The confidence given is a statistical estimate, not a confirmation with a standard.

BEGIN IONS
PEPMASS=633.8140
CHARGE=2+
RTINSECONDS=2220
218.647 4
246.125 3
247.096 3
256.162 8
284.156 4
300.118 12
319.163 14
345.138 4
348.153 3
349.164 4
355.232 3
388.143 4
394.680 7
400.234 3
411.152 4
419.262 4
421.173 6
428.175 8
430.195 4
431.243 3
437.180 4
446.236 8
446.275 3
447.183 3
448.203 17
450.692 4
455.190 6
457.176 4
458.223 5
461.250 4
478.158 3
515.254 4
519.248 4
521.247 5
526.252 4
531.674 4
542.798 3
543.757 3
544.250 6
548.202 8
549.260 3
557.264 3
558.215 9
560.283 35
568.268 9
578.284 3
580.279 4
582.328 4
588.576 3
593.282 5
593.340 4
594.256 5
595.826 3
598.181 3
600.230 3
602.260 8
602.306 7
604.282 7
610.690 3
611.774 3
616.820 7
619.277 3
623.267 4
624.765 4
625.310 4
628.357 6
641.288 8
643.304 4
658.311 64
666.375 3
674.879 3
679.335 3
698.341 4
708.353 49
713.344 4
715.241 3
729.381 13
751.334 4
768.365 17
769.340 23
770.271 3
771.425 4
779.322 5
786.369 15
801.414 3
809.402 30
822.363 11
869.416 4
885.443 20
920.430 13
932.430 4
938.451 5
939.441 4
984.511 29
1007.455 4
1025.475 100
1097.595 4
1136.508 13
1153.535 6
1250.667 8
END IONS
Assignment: IQSETFLEDGK, 50% / IQSETFIEDGK, 50%
I/L variants: identical fragment masses.
Observed mass: 1265.613 Da
Matched peaks (best match): y9 (1025.48), y6 (708.35), y7 (809.40), y4 (448.20), y3 (319.16), y8-H2O (920.43), y10-NH3 (1136.51), y10-H2O(2+) (568.27), y10 (1153.54), b4 (458.22), y8 (938.45), y4-H2O (430.20), int(QSE) (345.14), b7-H2O (801.41)

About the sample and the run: Proteolysis: trypsin. Spectra were acquired on timsTOF Pro.